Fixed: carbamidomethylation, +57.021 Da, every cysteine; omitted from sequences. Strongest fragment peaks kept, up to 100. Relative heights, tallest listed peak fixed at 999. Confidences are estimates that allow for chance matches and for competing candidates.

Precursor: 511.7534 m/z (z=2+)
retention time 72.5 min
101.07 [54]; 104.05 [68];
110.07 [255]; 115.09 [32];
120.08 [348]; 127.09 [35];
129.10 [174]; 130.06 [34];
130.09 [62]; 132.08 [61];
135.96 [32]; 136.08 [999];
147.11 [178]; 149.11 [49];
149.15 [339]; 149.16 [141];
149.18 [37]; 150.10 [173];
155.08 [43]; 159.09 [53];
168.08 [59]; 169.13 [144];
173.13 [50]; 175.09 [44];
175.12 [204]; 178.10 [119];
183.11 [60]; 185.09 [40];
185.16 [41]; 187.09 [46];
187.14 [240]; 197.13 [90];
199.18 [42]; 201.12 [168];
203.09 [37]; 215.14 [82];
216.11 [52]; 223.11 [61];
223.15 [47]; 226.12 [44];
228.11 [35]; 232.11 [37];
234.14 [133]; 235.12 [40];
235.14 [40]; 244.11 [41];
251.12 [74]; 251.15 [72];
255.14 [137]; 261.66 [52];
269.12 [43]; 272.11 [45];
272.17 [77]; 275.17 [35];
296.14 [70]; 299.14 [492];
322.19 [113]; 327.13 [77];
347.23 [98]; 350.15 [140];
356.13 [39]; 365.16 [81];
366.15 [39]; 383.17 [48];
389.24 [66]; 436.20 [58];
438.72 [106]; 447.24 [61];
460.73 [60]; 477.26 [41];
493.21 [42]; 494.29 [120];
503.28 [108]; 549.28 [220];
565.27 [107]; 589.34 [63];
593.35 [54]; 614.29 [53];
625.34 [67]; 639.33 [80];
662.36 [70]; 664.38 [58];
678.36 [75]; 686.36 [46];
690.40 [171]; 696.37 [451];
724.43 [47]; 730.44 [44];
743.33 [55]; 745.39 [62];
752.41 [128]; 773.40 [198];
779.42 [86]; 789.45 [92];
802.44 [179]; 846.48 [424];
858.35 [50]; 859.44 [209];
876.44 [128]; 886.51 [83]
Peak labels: 104.05 M immonium | 120.08 F immonium | 129.10 y(1)-18 | 130.09 y(1)-17 | 136.08 Y immonium | 147.11 y(1) | 234.14 y(2) | 299.14 a(2) | 327.13 b(2) | 347.23 y(3) | 350.15 internal AMF | 366.15 internal YAM | 494.29 y(4) | 625.34 y(5) | 678.36 y(6)-18 | 696.37 y(6) | 859.44 y(7)
Best match: YYAMFLSK
Chance of being right: 99%
Mods: none | Molecular formula: C50H71N9O12S | Theoretical neutral mass: 1021.4943 Da | Mass error: -2.0 ppm | Explained intensity: 34% | Bond coverage: 7 of 7 | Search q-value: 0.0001 | Protein match: E3 ubiquitin-protein ligase UBR3 (UBR3, Q6ZT12) | Taxon: Homo sapiens | Neutral mass: 1021.492 Da

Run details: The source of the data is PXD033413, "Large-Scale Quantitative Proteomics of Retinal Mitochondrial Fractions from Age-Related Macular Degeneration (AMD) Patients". Origin (species): Homo sapiens. Conditions of this sample: material: retinal pigment epithelium, organelle-enriched fraction; clinical group: early AMD (Minnesota Grading System stage 2). The digesting enzyme was trypsin. Analysis was carried out on Orbitrap Fusion Lumos.